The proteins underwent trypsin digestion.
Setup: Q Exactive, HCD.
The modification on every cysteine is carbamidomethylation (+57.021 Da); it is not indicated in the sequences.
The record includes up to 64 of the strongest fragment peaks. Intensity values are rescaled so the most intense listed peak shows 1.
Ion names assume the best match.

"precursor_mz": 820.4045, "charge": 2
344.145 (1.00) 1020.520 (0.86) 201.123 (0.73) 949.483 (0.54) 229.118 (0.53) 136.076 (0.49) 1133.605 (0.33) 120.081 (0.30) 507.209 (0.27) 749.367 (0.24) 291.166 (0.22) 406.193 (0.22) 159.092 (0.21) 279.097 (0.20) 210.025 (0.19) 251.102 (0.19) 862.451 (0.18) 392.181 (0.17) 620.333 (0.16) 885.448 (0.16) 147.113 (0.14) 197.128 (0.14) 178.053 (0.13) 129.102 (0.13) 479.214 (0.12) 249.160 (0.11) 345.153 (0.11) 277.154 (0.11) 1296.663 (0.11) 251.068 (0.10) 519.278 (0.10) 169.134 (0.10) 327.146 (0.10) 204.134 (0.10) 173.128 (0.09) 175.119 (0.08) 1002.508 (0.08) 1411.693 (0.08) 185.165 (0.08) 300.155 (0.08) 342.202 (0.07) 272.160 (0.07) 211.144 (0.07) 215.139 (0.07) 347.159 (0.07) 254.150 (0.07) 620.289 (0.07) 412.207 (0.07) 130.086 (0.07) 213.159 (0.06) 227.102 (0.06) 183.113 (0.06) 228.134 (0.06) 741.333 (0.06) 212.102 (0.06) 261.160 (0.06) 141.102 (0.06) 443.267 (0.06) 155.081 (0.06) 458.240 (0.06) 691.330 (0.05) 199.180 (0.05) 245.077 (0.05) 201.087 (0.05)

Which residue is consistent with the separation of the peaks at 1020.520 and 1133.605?
For a gap of 113.085, the match is leucine or isoleucine (L/I), with residue mass 113.084.

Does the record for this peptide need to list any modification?
No, none to report.

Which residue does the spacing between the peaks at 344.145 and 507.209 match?
The two peaks differ by 163.064; this matches tyrosine (Y), residue mass 163.063.

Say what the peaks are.
- b(3), 344.145
- y(10), 1020.520
- a(2), 201.123
- y(9), 949.483
- b(2), 229.118
- imm Y, 136.076
- y(11), 1133.605
- b(4), 507.209
- y(7), 749.367
- y(3), 291.166
- y(4), 406.193
- internal DY, 279.097
- internal DY-28, 251.102
- y(8), 862.451
- internal LDY, 392.181
- y(1), 147.113
- internal TL-18, 197.128
- y(1)-18, 129.102
- a(4), 479.214
- internal YL-28, 249.160
- internal YL, 277.154
- y(12), 1296.663
- y(5), 519.278
- y(2), 204.134
- y(10)-18, 1002.508
- y(13), 1411.693
- internal LAS, 272.160
- internal TL, 215.139
- internal LAS-18, 254.150
- b(5), 620.289
- y(1)-17, 130.086
- b(6), 691.330

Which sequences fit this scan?
DLDYLASLETLDSGK
Match probability: 0.99
Could also be: none found

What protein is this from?
Aldehyde dehydrogenase domain-containing protein (PLOB_00003961, A0ABN8Q9A4), residues 80 to 94.